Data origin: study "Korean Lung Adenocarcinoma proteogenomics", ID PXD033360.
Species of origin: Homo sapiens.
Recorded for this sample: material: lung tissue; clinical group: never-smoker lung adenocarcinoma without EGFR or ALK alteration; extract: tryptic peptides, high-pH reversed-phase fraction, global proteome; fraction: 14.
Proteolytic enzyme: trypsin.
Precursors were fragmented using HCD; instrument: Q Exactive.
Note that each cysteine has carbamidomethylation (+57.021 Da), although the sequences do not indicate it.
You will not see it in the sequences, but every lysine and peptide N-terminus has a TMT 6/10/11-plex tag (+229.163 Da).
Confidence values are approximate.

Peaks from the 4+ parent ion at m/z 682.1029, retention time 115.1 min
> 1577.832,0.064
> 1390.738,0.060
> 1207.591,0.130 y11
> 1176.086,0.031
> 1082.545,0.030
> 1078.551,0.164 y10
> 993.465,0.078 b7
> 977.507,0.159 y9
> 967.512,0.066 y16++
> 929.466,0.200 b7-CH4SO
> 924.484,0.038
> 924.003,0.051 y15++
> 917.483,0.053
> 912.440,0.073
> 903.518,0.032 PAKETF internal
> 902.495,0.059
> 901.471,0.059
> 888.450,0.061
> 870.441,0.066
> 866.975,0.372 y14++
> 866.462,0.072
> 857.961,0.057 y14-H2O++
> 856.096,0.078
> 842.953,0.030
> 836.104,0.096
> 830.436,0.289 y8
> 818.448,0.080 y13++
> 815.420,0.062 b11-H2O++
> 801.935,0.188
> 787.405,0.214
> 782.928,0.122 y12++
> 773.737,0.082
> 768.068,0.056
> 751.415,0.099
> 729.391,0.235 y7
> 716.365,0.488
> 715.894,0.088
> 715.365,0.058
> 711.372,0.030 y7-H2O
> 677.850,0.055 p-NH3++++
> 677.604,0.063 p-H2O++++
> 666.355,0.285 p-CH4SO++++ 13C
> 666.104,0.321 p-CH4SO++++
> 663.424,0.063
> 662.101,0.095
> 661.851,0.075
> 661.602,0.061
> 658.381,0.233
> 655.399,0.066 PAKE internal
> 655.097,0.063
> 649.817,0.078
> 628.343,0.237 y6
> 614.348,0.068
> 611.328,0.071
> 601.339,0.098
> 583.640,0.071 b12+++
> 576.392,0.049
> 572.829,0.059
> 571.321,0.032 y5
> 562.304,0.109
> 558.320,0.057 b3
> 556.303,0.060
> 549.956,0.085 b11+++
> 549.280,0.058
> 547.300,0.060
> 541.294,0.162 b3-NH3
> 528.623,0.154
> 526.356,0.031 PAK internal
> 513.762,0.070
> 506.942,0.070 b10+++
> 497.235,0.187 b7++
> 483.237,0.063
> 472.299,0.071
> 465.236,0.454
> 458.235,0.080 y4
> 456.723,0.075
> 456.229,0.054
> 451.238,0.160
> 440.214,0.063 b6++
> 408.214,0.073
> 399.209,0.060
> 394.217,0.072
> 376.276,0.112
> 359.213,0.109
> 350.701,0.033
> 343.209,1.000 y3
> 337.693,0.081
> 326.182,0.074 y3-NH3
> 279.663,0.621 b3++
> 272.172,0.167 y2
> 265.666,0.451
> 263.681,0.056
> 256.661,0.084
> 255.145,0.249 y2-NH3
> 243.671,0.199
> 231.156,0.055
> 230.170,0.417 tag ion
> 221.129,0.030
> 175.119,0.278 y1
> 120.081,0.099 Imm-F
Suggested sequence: RGDM(ox)SSNPAKETFTTGLDAPR (secure)
Mods: oxidation on M4
Elemental formula: C109[13C]8H191N31[15N]2O39S
Calculated monoisotopic mass: 2724.3907 Da
Mass error: -3.0 ppm
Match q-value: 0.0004
Source protein: Tenascin (TNC, P24821)
Taxon: Homo sapiens
Neutral mass: 2724.382 Da
Residues whose order the peaks leave open: R1-D3, M4-S5